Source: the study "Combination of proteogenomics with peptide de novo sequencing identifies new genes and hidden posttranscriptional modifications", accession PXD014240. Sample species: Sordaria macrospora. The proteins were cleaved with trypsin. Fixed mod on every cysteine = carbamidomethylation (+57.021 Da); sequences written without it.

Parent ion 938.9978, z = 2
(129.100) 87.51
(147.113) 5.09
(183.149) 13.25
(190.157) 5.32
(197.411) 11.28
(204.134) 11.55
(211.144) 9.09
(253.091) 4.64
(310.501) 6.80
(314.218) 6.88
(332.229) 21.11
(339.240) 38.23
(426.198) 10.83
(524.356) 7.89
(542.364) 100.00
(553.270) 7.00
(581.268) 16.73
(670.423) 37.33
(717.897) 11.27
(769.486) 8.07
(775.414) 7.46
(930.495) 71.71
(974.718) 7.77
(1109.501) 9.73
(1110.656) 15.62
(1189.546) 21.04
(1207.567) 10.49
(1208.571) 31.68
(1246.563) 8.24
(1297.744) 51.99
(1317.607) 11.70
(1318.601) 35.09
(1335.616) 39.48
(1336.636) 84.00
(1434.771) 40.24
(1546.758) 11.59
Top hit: EAKDHGEGGNIVGAPLKGK [0.90]
Molecular formula: C80H133N25O27
Calculated mass: 1875.9803 Da
Share of listed intensity explained: 57%
Cleavages seen: 8 of 18
Observed mass: 1875.981 Da
Order not fixed by the main ion series: E1-H5, G6-E7, G8-I11, G13-A14, P15-L16
Fragment assignments:
m/z 147.113: y1
m/z 183.149: PL-CO internal
m/z 204.134: y2
m/z 211.144: PL internal
m/z 253.091: DH internal
m/z 314.218: y3-H2O
m/z 332.229: y3
m/z 339.240: PLK internal
m/z 426.198: b4-H2O
m/z 542.364: y5
m/z 553.270: a5
m/z 581.268: b5
m/z 670.423: y7
m/z 769.486: y8
m/z 930.495: p-NH3^2
m/z 1110.656: y12
m/z 1189.546: b12-H2O
m/z 1207.567: b12
m/z 1246.563: b13-H2O
m/z 1317.607: b14-H2O
m/z 1318.601: b14-NH3
m/z 1335.616: b14